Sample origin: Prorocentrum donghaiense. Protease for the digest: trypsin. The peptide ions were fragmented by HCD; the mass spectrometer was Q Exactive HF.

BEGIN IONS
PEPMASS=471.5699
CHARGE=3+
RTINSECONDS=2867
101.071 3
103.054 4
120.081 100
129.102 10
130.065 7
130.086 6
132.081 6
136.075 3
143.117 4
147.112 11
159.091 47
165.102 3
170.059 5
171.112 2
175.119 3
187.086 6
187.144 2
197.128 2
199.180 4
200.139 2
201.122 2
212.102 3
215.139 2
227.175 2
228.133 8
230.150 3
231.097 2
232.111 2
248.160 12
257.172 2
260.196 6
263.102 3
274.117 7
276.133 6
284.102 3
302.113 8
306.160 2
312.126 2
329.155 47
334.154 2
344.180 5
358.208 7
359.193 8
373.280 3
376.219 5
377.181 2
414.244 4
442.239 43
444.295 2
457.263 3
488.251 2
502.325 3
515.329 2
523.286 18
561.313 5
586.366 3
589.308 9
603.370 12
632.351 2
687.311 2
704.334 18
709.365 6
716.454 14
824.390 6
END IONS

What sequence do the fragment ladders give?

The 3+ precursor at m/z 471.5699 corresponds to a neutral mass of 1411.688 Da.

In the y series, reading runs from the C-terminus and begins at water plus a proton (19.018):
y1 147.112: +128.094 = K
y2 248.160: +101.048 = T
y3 376.219: +128.059 = Q
y4 523.286: +147.067 = F
y5 709.365: +186.079 = W
y6 824.390: +115.025 = D
Subtract the last y ion from the whole peptide (MH+): 588.31 = an unread stretch

For the b series, read from the N-terminus and start from a proton (1.007):
b ion 329.155: +328.148 = an unread stretch
b ion 442.239: +113.084 = L/I
b ion 589.308: +147.069 = F
b ion 704.334: +115.026 = D

So far the sequence reads <328.148>LFDWFQTK, with masses in place of the unread parts. L = Leu or Ile.

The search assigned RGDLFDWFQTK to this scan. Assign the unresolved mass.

328.148: RGD, 328.150 by calculation
Total: 1411.688 Da calculated, 1411.688 Da from the precursor.

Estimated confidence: confident, 99%
Ion assignments: 120.081 (imm F), 329.155 (b3), 159.091 (imm W), 442.239 (b4), 704.334 (b6), 523.286 (y4), 248.160 (y2), 147.112 (y1), 129.102 (y1-H2O), 589.308 (b5), 302.113 (DW internal), 359.193 (y3-NH3), 274.117 (DW-CO internal), 358.208 (y3-H2O), 824.390 (y6), 276.133 (FQ internal), 709.365 (y5), 130.086 (y1-NH3), 561.313 (a5), 376.219 (y3), 414.244 (a4), 263.102 (FD internal), 230.150 (y2-H2O), 101.071 (imm Q), 312.126 (b3-NH3), 334.154 (WF internal), 377.181 (FQT internal), 306.160 (WF-CO internal), 687.311 (b6-NH3)